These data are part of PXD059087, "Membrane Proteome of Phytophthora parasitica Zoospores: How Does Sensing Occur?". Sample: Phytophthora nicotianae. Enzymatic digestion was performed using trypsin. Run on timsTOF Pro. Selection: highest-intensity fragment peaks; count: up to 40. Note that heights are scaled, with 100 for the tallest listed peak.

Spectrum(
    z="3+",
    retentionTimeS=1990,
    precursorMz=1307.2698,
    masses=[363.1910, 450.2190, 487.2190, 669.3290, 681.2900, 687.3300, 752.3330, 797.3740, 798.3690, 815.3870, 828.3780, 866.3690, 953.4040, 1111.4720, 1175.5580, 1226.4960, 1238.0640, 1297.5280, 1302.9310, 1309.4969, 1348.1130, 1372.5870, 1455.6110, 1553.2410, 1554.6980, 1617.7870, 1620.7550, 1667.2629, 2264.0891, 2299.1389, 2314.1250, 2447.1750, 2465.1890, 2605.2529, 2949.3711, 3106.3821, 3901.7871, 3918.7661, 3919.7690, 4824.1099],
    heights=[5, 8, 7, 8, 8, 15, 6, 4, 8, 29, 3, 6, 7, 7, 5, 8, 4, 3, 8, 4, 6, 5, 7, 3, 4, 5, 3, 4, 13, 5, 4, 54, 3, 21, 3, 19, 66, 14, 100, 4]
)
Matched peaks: 363.19 y3, 450.22 y4, 681.29 y6, 752.33 y7, 866.37 y8, 953.40 y9, 1111.47 y11, 1226.50 y12, 1297.53 y13, 1455.61 y15, 1554.70 y16, 828.38 y17++, 487.22 b5, 687.33 b7, 815.39 b8, 2465.19 b24, 669.33 b7-H2O, 797.37 b8-H2O, 798.37 b8-NH3, 2447.18 b24-H2O, 2605.25 b26-H2O, 2949.37 b30-H2O
Potential peptides: {"ADNSVTVQPYTDGVC(+71.04)GTTGTLLTVSAADGTSNAC(+57.02)ASDTK": 0.30}